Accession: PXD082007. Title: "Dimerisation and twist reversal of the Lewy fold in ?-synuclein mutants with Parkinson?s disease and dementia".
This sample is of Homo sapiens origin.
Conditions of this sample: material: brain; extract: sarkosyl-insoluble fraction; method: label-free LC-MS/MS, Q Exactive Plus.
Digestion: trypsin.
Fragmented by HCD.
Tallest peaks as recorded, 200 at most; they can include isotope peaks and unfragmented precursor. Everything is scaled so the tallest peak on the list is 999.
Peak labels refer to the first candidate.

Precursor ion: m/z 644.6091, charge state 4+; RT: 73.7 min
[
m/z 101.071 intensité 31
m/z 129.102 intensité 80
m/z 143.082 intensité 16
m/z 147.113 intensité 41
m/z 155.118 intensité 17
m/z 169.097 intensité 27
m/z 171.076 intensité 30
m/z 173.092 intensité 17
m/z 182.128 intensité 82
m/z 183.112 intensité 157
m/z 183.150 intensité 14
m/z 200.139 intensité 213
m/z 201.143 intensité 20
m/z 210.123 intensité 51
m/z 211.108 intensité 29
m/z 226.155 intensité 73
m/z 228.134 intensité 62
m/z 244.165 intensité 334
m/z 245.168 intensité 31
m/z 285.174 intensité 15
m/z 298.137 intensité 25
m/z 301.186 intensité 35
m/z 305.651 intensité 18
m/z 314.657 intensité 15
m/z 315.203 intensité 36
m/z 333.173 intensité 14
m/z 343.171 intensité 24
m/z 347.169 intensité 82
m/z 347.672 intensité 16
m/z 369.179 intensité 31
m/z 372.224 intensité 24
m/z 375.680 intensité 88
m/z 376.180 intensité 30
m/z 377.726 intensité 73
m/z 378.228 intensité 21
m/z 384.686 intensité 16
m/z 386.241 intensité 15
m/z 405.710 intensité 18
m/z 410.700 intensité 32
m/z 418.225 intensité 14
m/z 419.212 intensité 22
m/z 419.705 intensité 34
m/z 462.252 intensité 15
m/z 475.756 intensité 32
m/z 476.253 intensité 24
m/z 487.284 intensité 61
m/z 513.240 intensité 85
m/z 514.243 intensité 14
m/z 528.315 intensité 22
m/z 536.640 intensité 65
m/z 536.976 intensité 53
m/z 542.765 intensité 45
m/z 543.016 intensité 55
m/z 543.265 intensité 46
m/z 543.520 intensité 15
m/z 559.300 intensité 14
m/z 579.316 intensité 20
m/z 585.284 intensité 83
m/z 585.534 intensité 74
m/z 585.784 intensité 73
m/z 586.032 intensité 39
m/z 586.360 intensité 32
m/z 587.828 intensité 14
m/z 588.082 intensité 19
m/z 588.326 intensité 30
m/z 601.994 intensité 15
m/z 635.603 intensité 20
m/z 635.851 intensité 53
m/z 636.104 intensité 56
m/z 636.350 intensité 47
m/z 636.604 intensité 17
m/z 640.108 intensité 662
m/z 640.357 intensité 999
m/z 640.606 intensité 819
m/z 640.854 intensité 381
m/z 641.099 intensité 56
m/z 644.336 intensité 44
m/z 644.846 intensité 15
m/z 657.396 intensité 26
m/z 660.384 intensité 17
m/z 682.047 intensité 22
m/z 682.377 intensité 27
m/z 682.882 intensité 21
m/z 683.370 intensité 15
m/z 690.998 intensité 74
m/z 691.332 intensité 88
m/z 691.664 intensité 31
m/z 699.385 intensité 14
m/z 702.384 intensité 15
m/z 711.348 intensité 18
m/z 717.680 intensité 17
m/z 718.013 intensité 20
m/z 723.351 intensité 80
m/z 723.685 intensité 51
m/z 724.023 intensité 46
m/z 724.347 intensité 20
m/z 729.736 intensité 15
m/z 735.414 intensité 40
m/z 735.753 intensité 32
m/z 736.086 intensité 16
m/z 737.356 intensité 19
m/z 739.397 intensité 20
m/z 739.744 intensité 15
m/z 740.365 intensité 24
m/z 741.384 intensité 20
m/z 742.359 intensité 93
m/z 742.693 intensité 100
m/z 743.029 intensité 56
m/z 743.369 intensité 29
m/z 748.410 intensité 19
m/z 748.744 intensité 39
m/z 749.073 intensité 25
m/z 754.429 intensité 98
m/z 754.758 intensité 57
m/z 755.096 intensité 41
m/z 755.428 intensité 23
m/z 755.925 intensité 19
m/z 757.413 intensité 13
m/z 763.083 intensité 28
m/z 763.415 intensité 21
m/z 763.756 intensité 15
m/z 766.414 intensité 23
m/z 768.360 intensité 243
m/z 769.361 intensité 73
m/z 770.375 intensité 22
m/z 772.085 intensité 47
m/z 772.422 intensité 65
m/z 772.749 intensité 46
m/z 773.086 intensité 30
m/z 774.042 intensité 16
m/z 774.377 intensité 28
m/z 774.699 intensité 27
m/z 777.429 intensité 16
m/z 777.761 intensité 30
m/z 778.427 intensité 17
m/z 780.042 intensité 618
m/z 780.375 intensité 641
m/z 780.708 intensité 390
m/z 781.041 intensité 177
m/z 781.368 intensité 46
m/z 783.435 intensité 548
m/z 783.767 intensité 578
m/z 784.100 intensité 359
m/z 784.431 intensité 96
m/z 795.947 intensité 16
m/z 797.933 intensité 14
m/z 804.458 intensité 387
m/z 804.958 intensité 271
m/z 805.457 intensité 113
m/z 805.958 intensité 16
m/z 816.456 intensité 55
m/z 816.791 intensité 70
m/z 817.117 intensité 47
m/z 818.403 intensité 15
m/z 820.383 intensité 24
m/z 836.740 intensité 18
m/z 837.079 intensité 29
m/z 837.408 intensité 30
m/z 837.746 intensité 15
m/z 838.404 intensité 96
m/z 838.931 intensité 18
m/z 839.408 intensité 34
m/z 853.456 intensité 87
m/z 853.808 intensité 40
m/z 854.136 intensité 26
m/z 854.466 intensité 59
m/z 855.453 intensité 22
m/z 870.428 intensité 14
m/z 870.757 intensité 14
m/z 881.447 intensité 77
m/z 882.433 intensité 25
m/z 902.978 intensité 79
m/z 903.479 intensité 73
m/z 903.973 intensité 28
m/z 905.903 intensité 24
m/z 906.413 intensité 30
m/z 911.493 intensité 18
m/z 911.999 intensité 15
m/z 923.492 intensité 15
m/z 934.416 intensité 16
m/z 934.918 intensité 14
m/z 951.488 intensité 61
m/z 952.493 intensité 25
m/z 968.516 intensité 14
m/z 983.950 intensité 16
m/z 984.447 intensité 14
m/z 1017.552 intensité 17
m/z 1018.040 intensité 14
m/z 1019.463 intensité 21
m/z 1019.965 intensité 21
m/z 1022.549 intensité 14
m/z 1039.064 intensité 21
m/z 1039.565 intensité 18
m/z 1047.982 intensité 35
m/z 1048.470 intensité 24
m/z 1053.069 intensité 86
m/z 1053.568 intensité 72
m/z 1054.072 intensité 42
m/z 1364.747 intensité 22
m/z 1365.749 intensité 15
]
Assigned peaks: {"147.113": "y1", "244.165": "y2", "315.203": "y3", "386.241": "y4", "487.284": "y5", "657.396": "y7", "377.726": "y8^2", "699.385": "y13^2", "804.458": "y15^2", "536.640": "y15^3", "735.414": "y20^3", "754.429": "y21^3", "783.435": "y22^3", "587.828": "y22^4", "816.456": "y23^3", "228.134": "b2", "968.516": "b9", "640.357": "b12^2", "911.493": "b16^2", "129.102": "y1-18", "226.155": "y2-18", "795.947": "y15-17^2", "210.123": "b2-18", "211.108": "b2-17", "298.137": "b3-17", "737.356": "b7-17", "369.179": "b7-17^2", "838.404": "b8-17", "419.212": "b8-18^2", "419.705": "b8-17^2", "951.488": "b9-17", "475.756": "b9-18^2", "838.931": "b15-17^2", "902.978": "b16-17^2", "101.071": "a1", "200.139": "a2", "640.108": "p-18^4", "143.082": "int AA", "169.097": "int PA", "173.092": "int TA", "201.143": "a2 isotope", "245.168": "y2 isotope", "378.228": "y8^2 isotope", "536.976": "y15^3 isotope", "588.082": "y22^4 isotope", "640.854": "b12^2 isotope", "735.753": "y20^3 isotope", "736.086": "y20^3 2nd isotope", "754.758": "y21^3 isotope", "755.096": "y21^3 2nd isotope", "755.428": "y21^3 3rd isotope", "783.767": "y22^3 isotope", "784.100": "y22^3 2nd isotope", "784.431": "y22^3 3rd isotope", "804.958": "y15^2 isotope", "805.457": "y15^2 2nd isotope", "805.958": "y15^2 3rd isotope", "816.791": "y23^3 isotope", "839.408": "b8-17 isotope", "903.479": "b16-17^2 isotope", "903.973": "b16-17^2 2nd isotope", "911.999": "b16^2 isotope", "952.493": "b9-17 isotope"}
Match: QVSGPERTIPITREEKPAVTAAPK [near certain, 99%]
Modifications: none
Theoretical neutral mass: 2574.4129 Da
Explained intensity: 48%
Bonds covered: 14 of 23
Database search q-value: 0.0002
From protein: Alpha-crystallin B chain (CRYAB, P02511)
Position in protein: 151-174
Organism: Homo sapiens